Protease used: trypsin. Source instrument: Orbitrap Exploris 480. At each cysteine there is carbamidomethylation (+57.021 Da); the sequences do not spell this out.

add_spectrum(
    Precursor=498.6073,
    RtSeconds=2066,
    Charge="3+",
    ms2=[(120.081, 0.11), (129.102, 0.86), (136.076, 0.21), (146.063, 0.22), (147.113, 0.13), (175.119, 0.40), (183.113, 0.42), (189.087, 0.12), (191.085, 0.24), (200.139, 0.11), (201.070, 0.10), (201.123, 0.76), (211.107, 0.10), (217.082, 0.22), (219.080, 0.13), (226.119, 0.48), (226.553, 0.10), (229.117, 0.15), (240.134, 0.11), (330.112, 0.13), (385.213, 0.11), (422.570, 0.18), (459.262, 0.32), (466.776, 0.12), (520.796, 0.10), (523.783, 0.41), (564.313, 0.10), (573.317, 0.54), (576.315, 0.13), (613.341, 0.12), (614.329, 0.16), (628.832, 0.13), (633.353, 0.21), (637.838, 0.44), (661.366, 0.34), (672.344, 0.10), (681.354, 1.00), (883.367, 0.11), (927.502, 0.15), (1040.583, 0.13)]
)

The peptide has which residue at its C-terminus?
Arginine, symbol R.

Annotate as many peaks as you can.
{"175.119": "y1 +R", "614.329": "y5", "927.502": "y8 +NAK", "1040.583": "y9 +I", "520.796": "y9++", "633.353": "y11++ +PQ", "422.570": "y11+++", "229.117": "b2 +EV", "681.354": "b6", "576.315": "y10-NH3++", "211.107": "b2-H2O", "201.123": "a2"}

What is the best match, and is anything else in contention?
EVPQINAKDPNIR
Reliability: almost certain